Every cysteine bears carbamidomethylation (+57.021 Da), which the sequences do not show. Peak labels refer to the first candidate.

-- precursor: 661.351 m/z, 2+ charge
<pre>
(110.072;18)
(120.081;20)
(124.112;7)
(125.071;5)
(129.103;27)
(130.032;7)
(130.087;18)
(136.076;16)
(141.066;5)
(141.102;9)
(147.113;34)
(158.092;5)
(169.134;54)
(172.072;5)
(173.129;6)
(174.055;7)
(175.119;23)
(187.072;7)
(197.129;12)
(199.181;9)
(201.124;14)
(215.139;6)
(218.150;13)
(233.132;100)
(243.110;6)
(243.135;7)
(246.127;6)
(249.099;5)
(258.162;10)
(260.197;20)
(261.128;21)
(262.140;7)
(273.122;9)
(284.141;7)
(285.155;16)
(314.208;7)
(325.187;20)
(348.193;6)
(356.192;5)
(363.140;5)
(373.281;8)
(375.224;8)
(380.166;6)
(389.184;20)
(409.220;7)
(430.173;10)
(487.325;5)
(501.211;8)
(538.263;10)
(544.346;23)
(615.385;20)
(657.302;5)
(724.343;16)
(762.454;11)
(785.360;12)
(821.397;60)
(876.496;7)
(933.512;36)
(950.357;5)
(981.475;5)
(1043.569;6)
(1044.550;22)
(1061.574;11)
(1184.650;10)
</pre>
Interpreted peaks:
ion	m/z
y1	147.113
y2	260.197
y3	373.281
y4	487.325
y5	544.346
y6	615.385
y7	762.454
y8	876.496
y9	933.512
y10	1061.574
b2	261.128
b3	389.184
y1-H2O	129.103
y1-NH3	130.087
y10-NH3	1044.550
b2-CH4SO	197.129
b3-CH4SO	325.187
a2	233.132
int(GN)	172.072
int(AGN)	243.110
int(GNL)	285.155
int(AGNL)	356.192
F immonium	120.081
Proposed peptides:
#1 M(+15.99)LQGNFAGNLLK [high]
Modified residues: oxidation on M1; Share of listed intensity explained: 51%; Measured neutral mass: 1320.687 Da; Stretches of unproven order: M1-L2

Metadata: Species listed for the study: Spodoptera frugiperda and Trichoplusia ni. Sample details: strain: Sf21; material: cells; extract: tryptic peptides, high pH reversed-phase prefractionated; method: MaxQuant Andromeda peak list, HCD FTMS. Proteins were proteolysed with trypsin. Where isotope peaks gave a fragment's charge, it was converted to its singly charged m/z.